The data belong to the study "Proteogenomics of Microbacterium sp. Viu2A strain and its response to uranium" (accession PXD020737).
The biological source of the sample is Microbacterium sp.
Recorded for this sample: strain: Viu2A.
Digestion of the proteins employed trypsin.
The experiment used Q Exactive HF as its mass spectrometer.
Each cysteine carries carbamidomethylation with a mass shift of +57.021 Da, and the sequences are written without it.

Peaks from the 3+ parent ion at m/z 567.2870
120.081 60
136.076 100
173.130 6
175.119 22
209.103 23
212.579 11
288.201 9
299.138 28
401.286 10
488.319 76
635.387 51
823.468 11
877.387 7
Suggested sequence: YYAHNLDSTFSLLR
Probability: 90%
Other possibilities: none
Monoisotopic mass: 1698.8366 Da
Mass error: +1.5 ppm
Cleavages seen: 6 of 13
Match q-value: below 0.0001
Precursor neutral mass: 1698.839 Da
Residues the ladder does not order: Y1-D7, S8-T9
Annotation: 136.076 immonium Y, 488.319 y4, 120.081 immonium F, 635.387 y5, 299.138 a2, 209.103 int(AH), 175.119 y1, 823.468 y7, 401.286 y3, 288.201 y2, 877.387 b7